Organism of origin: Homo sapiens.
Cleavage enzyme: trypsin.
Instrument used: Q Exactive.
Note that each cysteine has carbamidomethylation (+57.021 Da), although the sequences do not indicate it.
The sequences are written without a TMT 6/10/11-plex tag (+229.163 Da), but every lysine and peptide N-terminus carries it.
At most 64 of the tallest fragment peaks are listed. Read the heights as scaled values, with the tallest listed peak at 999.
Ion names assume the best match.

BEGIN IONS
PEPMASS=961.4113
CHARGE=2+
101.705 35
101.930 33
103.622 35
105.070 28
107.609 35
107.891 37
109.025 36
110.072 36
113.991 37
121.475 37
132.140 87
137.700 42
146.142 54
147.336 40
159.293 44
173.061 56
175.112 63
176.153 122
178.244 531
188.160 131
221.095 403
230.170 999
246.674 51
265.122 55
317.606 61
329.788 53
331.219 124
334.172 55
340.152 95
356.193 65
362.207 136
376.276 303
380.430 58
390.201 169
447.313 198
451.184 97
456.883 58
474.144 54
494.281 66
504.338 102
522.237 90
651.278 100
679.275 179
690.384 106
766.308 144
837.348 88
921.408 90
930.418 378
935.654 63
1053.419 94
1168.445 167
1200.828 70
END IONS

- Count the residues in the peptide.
  It has 12 residues.

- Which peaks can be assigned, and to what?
  376.28 → y1
447.31 → y2
390.20 → b1
679.28 → b3
766.31 → b4
837.35 → b5
1053.42 → b7
1168.45 → b8
690.38 → y4-64
362.21 → a1
522.24 → a2
651.28 → a3
230.17 → cleaved tag

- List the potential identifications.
  #1 CCESASEDCM(ox)AK - firm, 99%

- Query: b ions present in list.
  b1, b3, b4, b5, b7 and b8.